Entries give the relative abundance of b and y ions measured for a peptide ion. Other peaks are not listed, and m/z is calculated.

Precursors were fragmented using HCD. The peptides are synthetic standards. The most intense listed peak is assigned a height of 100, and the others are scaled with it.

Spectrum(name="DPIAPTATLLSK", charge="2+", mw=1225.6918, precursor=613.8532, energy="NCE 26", Mz=[213.0870, 234.1448, 326.1711, 347.2289, 397.2082, 415.7527, 451.2713, 460.3130, 556.3397, 561.3607, 632.3978, 733.4454, 830.4982, 901.5353, 1014.6194], ab=[11, 2, 39, 2, 45, 11, 2, 1, 5, 2, 2, 3, 100, 43, 8], annotation=["b2", "y2", "b3", "y3", "b4", "y8++", "y9++", "y4", "y11++", "y5", "y6", "y7", "y8", "y9", "y10"])

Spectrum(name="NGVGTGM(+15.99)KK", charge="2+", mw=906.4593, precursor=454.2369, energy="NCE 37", Mz=[147.1128, 172.0717, 271.1401, 275.2078, 319.1705, 368.7047, 397.2155, 479.2646, 580.3123, 637.3338, 736.4022, 793.4236], ab=[19, 100, 38, 17, 10, 4, 9, 12, 8, 75, 8, 9], annotation=["y1", "b2", "b3", "y2", "y6++", "y7++", "y8++", "y4", "y5", "y6", "y7", "y8"])

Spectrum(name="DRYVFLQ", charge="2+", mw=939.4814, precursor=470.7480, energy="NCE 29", Mz=[147.0764, 260.1605, 272.1353, 341.1714, 407.2289, 435.1987, 534.2671, 681.3355, 794.4196], ab=[100, 23, 3, 2, 2, 3, 29, 85, 77], annotation=["y1", "y2", "b2", "b5++", "y3", "b3", "b4", "b5", "b6"])

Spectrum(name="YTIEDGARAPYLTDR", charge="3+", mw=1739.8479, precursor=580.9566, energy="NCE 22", Mz=[175.1190, 265.1183, 378.2024, 382.7005, 391.1936, 453.7194, 489.2380, 496.2696, 504.2776, 507.2449, 531.7881, 560.2989, 617.8124, 622.2719, 667.3409, 682.3337, 738.8757, 764.3937, 789.3995], ab=[3, 37, 1, 3, 1, 1, 3, 2, 1, 3, 2, 18, 28, 2, 1, 53, 100, 2, 27], annotation=["y1", "b2", "b3", "y6++", "y3", "b8++", "b9++", "y8++", "y4", "b4", "y9++", "y10++", "y11++", "b5", "y5", "y12++", "y13++", "y6", "y14++"])

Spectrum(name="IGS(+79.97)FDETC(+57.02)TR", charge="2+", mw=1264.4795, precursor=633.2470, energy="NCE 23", Mz=[171.1128, 175.1190, 276.1666, 338.1112, 436.1973, 537.2449, 548.1943, 576.7050, 600.2065, 666.2875, 729.2491, 781.3145, 830.2968, 928.3829, 990.3275, 1095.3812, 1152.4027], ab=[30, 13, 18, 33, 37, 81, 7, 8, 29, 72, 9, 100, 3, 44, 3, 28, 60], annotation=["b2", "y1", "y2", "b3", "y3", "y4", "y8++", "y9++", "b5", "y5", "b6", "y6", "b7", "y7", "b8", "y8", "y9"])

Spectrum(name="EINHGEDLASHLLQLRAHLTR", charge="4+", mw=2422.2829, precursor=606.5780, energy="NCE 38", Mz=[175.1190, 243.1339, 276.1666, 299.1770, 389.2507, 433.7696, 453.2773, 482.2880, 494.2358, 497.7989, 505.9671, 526.3096, 543.6617, 551.2573, 554.3409, 597.3467, 610.8829, 644.0255, 679.4124, 680.2998, 689.7117, 716.7151, 722.9284, 727.7260, 758.4470, 779.3864, 795.3268, 814.9890, 872.5024, 908.4108, 937.0237, 965.5345, 979.4479, 1066.4800], ab=[42, 6, 5, 3, 4, 4, 24, 12, 4, 13, 4, 11, 8, 3, 79, 12, 100, 5, 37, 3, 9, 4, 60, 3, 40, 2, 25, 14, 11, 10, 3, 20, 4, 4], annotation=["y1", "b2", "y2", "y5++", "y3", "y7++", "y11+++", "y12+++", "b4", "y8++", "y13+++", "y4", "y14+++", "b5", "y9++", "y5", "y10++", "y17+++", "y11++", "b6", "y18+++", "b19+++", "y12++", "y19+++", "y13++", "b14++", "b7", "y14++", "y15++", "b8", "y16++", "y17++", "b9", "b10"])

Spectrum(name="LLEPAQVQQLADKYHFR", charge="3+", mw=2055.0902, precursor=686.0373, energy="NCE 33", Mz=[175.1190, 227.1754, 322.1874, 356.2180, 375.7059, 433.2194, 459.2463, 468.7379, 525.2800, 589.3093, 622.3096, 653.3386, 702.8727, 750.4045, 766.9020, 802.4206, 850.9470, 865.4315, 936.4686, 972.0103, 1007.5520, 1049.5527, 1177.6113, 1305.6698, 1404.7383], ab=[16, 85, 11, 11, 3, 1, 13, 4, 11, 7, 14, 16, 25, 24, 18, 23, 100, 11, 18, 5, 1, 14, 13, 13, 6], annotation=["y1", "b2", "y2", "b3", "y5++", "y6++", "y3", "y7++", "y8++", "y9++", "y4", "y10++", "y11++", "y5", "y12++", "y13++", "y14++", "y6", "y7", "y16++", "b9", "y8", "y9", "y10", "y11"])

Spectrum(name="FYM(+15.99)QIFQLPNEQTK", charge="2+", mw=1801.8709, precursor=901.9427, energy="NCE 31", Mz=[147.1128, 248.1605, 311.1390, 376.2191, 458.1744, 505.2617, 586.2330, 619.3046, 699.3171, 716.3574, 829.4414, 846.3855, 957.5000, 974.4440, 1087.5281, 1104.5684, 1217.6525, 1345.7111], ab=[2, 5, 8, 6, 19, 6, 19, 5, 17, 100, 30, 3, 11, 2, 5, 49, 13, 6], annotation=["y1", "y2", "b2", "y3", "b3", "y4", "b4", "y5", "b5", "y6", "y7", "b6", "y8", "b7", "b8", "y9", "y10", "y11"])

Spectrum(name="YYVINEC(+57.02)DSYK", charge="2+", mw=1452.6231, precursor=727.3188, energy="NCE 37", Mz=[147.1128, 310.1761, 327.1339, 397.2082, 426.2024, 512.2351, 672.2657, 801.3083, 915.3513, 1028.4353, 1127.5038, 1290.5671], ab=[13, 14, 100, 30, 10, 17, 26, 14, 31, 24, 14, 1], annotation=["y1", "y2", "b2", "y3", "b3", "y4", "y5", "y6", "y7", "y8", "y9", "y10"])

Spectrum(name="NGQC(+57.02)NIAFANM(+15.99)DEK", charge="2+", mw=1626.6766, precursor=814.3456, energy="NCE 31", Mz=[147.1128, 172.0717, 276.1554, 300.1302, 391.1823, 460.1609, 471.2053, 538.2177, 574.2038, 652.2607, 687.2879, 723.2978, 758.3250, 870.3662, 905.3934, 941.4033, 976.4305, 1054.4874, 1168.5303, 1328.5609], ab=[5, 11, 8, 32, 10, 12, 3, 13, 6, 30, 12, 43, 3, 49, 1, 100, 1, 17, 17, 19], annotation=["y1", "b2", "y2", "b3", "y3", "b4", "y8++", "y4", "b5", "y5", "b6", "y6", "b7", "y7", "b8", "y8", "b9", "y9", "y10", "y11"])

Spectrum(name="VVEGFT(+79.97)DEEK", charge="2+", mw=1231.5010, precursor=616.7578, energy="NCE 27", Mz=[147.1128, 199.1441, 276.1554, 328.1867, 385.2082, 405.1980, 517.6893, 520.2249, 567.2236, 701.2390, 848.3074, 905.3288, 1034.3715, 1133.4398], ab=[7, 100, 6, 14, 4, 6, 19, 12, 15, 4, 5, 64, 78, 17], annotation=["y1", "b2", "y2", "b3", "b4", "y3", "y8++", "y4", "y9++", "y5", "y6", "y7", "y8", "y9"])